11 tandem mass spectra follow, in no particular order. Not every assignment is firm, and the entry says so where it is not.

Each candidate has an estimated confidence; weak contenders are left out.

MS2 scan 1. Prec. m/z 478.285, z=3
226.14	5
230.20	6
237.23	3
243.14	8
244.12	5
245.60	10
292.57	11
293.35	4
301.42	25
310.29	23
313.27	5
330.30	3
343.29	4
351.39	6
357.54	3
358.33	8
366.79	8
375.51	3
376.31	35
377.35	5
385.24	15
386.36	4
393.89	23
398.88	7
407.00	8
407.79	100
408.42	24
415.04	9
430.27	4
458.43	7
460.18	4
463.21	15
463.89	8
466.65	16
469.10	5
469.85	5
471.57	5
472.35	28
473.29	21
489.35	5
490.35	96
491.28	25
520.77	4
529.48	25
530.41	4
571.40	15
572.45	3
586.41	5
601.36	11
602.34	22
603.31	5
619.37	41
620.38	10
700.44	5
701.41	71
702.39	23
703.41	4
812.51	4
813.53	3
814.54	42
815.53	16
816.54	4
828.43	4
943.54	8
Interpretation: (tmt)-LSVGDIENK(tmt)
Certainty: 99%
Other contenders: none
Modified residues: a TMT 6/10/11-plex tag on the N-terminus and a TMT 6/10/11-plex tag on K9; Protein: Sodium-dependent phosphate transporter 1 (SLC20A1, Q8WUM9); Precursor neutral mass: 1431.833 Da; Order not fixed by the main ion series: V3-G4
Fragment ions: 245.60 y2²⁺; 310.29 y3²⁺; 343.29 b1; 351.39 b5²⁺; 366.79 y4²⁺; 376.31 y1; 377.35 y1 isotope; 407.79 b6²⁺; 430.27 b2; 463.21 b7-H2O²⁺; 490.35 y2; 491.28 y2 isotope; 529.48 b3 or b8²⁺; 586.41 b4; 601.36 y3-H2O; 602.34 y3-NH3; 603.31 y3-NH3 isotope; 619.37 y3; 620.38 y3 isotope; 701.41 b5; 702.39 b5 isotope; 814.54 b6; 815.53 b6 isotope; 943.54 b7

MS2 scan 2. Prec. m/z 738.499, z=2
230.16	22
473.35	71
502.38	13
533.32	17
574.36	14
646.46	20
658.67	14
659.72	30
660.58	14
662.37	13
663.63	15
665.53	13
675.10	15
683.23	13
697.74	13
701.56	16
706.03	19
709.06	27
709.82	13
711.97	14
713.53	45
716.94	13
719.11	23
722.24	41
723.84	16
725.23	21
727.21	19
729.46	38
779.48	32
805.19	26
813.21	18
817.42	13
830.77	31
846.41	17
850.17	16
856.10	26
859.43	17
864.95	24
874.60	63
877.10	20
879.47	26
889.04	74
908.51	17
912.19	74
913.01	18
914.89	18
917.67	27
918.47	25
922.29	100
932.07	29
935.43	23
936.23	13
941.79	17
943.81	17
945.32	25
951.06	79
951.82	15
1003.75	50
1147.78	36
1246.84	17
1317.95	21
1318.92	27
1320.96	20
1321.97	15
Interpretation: (tmt)-VGFLK(tmt)PK(tmt)
Certainty: 90%
Other contenders: none
Modified residues: a TMT 6/10/11-plex tag on the N-terminus, a TMT 6/10/11-plex tag on K5 and a TMT 6/10/11-plex tag on K7; Protein: Serine protease 23 (PRSS23, O95084); Precursor neutral mass: 1474.983 Da; Order not fixed by the main ion series: G2-F3, P6-K7
Fragment ions: 473.35 y2; 533.32 b3; 574.36 y6²⁺; 646.46 b4; 729.46 parent-H2O²⁺; 830.77 y3; 943.81 y4; 1003.75 b5; 1147.78 y6

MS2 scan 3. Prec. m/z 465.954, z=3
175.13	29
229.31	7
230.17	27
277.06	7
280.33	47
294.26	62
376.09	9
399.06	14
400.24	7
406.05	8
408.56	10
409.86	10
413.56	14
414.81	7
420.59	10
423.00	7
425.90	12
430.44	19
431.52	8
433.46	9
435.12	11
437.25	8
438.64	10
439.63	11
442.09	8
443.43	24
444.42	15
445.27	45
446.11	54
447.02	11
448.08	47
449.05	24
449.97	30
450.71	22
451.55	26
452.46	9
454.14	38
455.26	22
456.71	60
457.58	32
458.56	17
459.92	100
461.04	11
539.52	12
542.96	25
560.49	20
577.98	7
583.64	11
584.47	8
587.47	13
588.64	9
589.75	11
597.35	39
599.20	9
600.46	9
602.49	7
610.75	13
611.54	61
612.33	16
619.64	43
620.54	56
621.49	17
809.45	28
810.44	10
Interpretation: (tmt)-K(tmt)PLETGHR
Certainty: 80%
Other contenders: none
Precursor neutral mass: 1394.840 Da
Fragment ions: 175.13 y1; 294.26 b1²⁺ or y2-H2O; 459.92 parent-H2O³⁺; 542.96 b6²⁺; 587.47 b1; 599.20 y5; 602.49 b7-H2O²⁺; 611.54 b7²⁺; 809.45 y7; 810.44 y7 isotope

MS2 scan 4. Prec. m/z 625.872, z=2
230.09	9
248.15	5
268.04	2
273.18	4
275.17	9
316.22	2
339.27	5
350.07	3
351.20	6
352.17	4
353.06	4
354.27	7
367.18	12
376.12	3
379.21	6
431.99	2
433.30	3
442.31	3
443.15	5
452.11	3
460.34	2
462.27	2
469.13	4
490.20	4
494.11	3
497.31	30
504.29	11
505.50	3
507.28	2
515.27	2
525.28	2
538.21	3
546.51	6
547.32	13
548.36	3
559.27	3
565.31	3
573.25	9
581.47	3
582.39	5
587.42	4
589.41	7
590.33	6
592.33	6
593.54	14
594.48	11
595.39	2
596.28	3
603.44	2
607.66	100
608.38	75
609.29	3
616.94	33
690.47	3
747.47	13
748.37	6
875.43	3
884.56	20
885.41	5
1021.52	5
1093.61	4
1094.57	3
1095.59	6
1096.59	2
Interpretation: (tmt)-HHGTVNK(tmt)
Certainty: 99%
Other contenders: none
Modified residues: a TMT 6/10/11-plex tag on the N-terminus and a TMT 6/10/11-plex tag on K7; Protein: Tyrosine-protein phosphatase non-receptor type 14 (PTPN14, Q15678); Precursor neutral mass: 1249.729 Da; Order not fixed by the main ion series: V5-N6
Fragment ions: 339.27 a1; 367.18 b1; 504.29 b2; 589.41 y3; 616.94 parent-H2O²⁺; 690.47 y4; 747.47 y5; 748.37 y5 isotope; 875.43 b6; 884.56 y6; 885.41 y6 isotope

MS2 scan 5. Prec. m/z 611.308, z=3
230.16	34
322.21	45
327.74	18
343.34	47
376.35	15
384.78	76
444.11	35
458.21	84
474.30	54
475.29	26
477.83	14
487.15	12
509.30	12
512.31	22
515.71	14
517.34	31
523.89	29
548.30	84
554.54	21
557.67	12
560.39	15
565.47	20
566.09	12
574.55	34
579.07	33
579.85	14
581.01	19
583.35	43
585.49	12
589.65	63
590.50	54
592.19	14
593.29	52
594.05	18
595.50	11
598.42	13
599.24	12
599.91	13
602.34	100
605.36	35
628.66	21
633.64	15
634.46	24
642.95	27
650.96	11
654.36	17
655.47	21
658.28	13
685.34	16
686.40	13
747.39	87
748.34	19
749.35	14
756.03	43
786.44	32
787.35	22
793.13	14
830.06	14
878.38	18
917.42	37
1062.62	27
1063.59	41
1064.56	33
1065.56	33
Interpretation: (tmt)-SSIHNFMTHPEFR
Certainty: 99%
Other contenders: none
Modified residues: a TMT 6/10/11-plex tag on the N-terminus; Protein: Plasma membrane calcium-transporting ATPase 1 (ATP2B1, P20020); Precursor neutral mass: 1830.902 Da; Order not fixed by the main ion series: S1-I3, N5-F6, P10-E11, F12-R13
Fragment ions: 322.21 y2; 327.74 b4²⁺; 343.34 y5²⁺; 458.21 b6²⁺; 517.34 b3; 523.89 b7²⁺ or y8-H2O²⁺; 548.30 y4; 565.47 b8-H2O²⁺; 574.55 b8²⁺; 589.65 y9²⁺; 605.36 parent-H2O³⁺; 642.95 b9²⁺; 654.36 b4; 658.28 y10²⁺; 685.34 y5; 756.03 b11²⁺; 786.44 y6; 917.42 y7

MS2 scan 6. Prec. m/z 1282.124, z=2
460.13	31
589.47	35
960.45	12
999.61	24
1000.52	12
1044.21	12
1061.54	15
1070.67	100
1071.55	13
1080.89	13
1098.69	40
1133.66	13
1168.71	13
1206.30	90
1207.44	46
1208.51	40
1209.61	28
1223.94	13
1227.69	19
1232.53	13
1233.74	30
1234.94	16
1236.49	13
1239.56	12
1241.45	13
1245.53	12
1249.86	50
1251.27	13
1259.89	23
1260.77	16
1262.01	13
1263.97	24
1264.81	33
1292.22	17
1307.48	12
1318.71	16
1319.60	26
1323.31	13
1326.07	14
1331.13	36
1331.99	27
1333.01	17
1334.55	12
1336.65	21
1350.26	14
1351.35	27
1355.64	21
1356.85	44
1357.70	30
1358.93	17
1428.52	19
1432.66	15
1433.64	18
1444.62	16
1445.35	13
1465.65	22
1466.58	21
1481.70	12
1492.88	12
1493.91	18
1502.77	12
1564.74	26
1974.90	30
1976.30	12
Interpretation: (tmt)-TEPGGSQLVEQFTQQDLEDGR
Certainty: 90%
Other contenders: none
Modified residues: a TMT 6/10/11-plex tag on the N-terminus; Protein: Chondroitin sulfate proteoglycan 4 (CSPG4, Q6UVK1); Precursor neutral mass: 2562.233 Da; Order not fixed by the main ion series: T1-E2, P3-L8, Q14-D16, L17-R21
Fragment ions: 460.13 b2; 589.47 y5; 960.45 y8; 999.61 b8; 1000.52 b8 isotope; 1061.54 y9; 1070.67 a9; 1098.69 b9; 1227.69 b10; 1318.71 y11-H2O; 1319.60 y11-NH3; 1336.65 y11; 1355.64 b11; 1465.65 y12; 1466.58 y12 isotope; 1502.77 b12; 1564.74 y13; 1974.90 b16

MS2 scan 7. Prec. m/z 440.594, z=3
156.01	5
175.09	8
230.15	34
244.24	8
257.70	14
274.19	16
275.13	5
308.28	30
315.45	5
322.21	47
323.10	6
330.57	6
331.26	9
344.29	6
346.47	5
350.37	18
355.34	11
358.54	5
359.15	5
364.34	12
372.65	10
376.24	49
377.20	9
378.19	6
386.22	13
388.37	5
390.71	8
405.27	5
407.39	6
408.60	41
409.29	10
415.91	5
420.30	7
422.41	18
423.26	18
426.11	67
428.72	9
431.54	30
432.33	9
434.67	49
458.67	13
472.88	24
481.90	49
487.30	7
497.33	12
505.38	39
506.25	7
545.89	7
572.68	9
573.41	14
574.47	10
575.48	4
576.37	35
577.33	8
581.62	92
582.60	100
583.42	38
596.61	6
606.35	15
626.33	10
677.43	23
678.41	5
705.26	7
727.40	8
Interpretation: (tmt)-RQETAEK(tmt)
Certainty: 99%
Other contenders: none
Modified residues: a TMT 6/10/11-plex tag on the N-terminus and a TMT 6/10/11-plex tag on K7; Protein: Spectrin beta chain, non-erythrocytic 2 (SPTBN2, O15020); Precursor neutral mass: 1318.760 Da; Order not fixed by the main ion series: none
Fragment ions: 257.70 b2²⁺; 322.21 b3²⁺; 372.65 b4²⁺; 376.24 y1; 377.20 y1 isotope; 386.22 b1; 408.60 b5²⁺; 434.67 parent-H2O³⁺; 472.88 b6²⁺; 487.30 y2-H2O; 497.33 b2-NH3; 505.38 y2; 506.25 y2 isotope; 576.37 y3; 577.33 y3 isotope; 626.33 b3-NH3; 677.43 y4; 678.41 y4 isotope; 727.40 b4-NH3

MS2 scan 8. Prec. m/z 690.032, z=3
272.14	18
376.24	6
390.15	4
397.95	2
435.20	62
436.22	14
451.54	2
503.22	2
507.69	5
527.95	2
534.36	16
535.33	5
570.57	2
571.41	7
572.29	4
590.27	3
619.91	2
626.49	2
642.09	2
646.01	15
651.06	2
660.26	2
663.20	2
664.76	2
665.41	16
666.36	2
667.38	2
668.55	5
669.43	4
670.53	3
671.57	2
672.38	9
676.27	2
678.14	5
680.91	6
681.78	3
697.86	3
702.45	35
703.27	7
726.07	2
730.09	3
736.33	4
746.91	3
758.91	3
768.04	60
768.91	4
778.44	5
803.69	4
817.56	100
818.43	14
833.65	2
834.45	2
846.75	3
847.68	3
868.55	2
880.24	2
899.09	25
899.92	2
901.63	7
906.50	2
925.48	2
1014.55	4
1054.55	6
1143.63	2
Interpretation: (tmt)-EIVSGWLEM(ox)LMVYPR
Certainty: 99%
Other contenders: none
Modified residues: a TMT 6/10/11-plex tag on the N-terminus and oxidation on M9; Protein: Myosin phosphatase Rho-interacting protein (MPRIP, Q6WCQ1); Precursor neutral mass: 2067.074 Da; Order not fixed by the main ion series: E1-V3, S4-W6, P14-R15
Fragment ions: 272.14 y2; 435.20 y3; 436.22 y3 isotope; 534.36 y4; 535.33 y4 isotope; 571.41 b3; 646.01 b9²⁺; 665.41 y5; 666.36 y5 isotope; 702.45 b10²⁺; 758.91 b11-H2O²⁺; 768.04 b11²⁺; 778.44 y6; 817.56 b12²⁺; 899.09 b13²⁺; 901.63 b6; 925.48 y7; 1014.55 b7; 1054.55 y8; 1143.63 b8

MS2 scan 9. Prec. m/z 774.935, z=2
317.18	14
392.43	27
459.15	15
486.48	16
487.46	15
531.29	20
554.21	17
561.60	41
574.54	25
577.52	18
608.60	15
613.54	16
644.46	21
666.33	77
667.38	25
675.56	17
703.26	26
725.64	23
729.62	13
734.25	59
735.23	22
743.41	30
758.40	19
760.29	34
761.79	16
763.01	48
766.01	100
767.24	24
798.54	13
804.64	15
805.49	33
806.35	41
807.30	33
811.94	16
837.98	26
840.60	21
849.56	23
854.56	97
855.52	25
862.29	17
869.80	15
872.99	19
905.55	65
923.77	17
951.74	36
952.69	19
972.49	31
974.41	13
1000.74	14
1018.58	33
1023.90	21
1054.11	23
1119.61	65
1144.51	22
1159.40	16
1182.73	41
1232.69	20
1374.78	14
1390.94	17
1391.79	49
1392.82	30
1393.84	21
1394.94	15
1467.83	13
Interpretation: (tmt)-SISC(cam)EVLGSVLR
Certainty: 99%
Other contenders: none
Modified residues: a TMT 6/10/11-plex tag on the N-terminus and carbamidomethylation on C4; Protein: A-kinase anchor protein 11 (AKAP11, Q9UKA4); Precursor neutral mass: 1547.855 Da; Order not fixed by the main ion series: S3-E5, G8-L11
Fragment ions: 317.18 b1; 531.29 y5; 644.46 y6; 743.41 y7; 766.01 parent-H2O²⁺; 806.35 b5; 905.55 b6; 1018.58 b7; 1119.61 y10; 1144.51 b9-H2O; 1232.69 y11; 1374.78 b11

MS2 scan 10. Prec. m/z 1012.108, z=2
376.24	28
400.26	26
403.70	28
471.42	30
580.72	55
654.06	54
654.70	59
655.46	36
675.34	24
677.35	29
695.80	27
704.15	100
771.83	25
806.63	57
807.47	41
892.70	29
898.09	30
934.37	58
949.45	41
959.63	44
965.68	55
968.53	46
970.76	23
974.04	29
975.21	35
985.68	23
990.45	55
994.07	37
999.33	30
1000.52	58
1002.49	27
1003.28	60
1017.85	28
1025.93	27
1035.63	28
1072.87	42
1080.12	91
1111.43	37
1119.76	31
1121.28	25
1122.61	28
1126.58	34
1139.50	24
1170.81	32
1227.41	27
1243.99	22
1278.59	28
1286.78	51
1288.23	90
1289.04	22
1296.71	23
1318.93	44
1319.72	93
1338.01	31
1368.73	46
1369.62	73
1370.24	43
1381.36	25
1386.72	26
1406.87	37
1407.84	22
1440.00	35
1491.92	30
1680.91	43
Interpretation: (tmt)-IQIVGLTELQSLAVGPR
Certainty: 60%
Other contenders: none
Precursor neutral mass: 2022.201 Da
Fragment ions: 471.42 b2; 1003.28 parent-H2O²⁺; 1170.81 y11; 1440.00 y14; 1680.91 y16

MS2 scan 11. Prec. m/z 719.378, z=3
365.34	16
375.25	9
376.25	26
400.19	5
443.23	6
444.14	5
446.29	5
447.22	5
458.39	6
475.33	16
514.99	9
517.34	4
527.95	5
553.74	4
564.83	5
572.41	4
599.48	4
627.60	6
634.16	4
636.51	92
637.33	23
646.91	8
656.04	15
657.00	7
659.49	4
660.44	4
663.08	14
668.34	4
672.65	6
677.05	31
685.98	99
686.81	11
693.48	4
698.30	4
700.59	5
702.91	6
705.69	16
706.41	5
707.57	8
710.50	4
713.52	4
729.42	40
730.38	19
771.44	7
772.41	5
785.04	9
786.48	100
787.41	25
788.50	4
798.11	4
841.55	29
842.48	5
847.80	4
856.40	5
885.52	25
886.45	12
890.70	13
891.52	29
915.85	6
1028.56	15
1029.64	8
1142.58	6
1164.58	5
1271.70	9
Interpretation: (tmt)-LWQEELNEVGPDAASLR
Certainty: 99%
Other contenders: none
Modified residues: a TMT 6/10/11-plex tag on the N-terminus; Protein: ATP-binding cassette sub-family C member 5 (ABCC5, O15440); Precursor neutral mass: 2155.112 Da; Order not fixed by the main ion series: L1-L6, V9-G10, P11-D12, S15-R17
Fragment ions: 365.34 y7²⁺; 375.25 y3; 443.23 y9²⁺; 446.29 y4; 514.99 b6²⁺; 517.34 y5; 564.83 y11²⁺; 636.51 b8²⁺; 677.05 b9-H2O²⁺ or y13-H2O²⁺; 685.98 y13²⁺ or b9²⁺; 705.69 b10-H2O²⁺; 729.42 y7; 730.38 y7 isotope; 786.48 y8 or b4; 885.52 y9; 886.45 y9 isotope; 891.52 b14²⁺; 1028.56 b6; 1029.64 b6 isotope; 1142.58 b7; 1271.70 b8

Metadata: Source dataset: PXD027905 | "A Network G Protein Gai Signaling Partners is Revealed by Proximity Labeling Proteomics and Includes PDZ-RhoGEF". Sampled organism(s): Homo sapiens. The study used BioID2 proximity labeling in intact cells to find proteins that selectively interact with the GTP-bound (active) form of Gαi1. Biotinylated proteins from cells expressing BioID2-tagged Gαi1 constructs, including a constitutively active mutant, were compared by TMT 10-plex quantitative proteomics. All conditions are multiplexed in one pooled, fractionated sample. Proteolytic enzyme: trypsin. The fragmentation method was CID, and the measurements were made on Orbitrap Fusion. Fragments were measured at unit resolution, so match them within 0.5 m/z.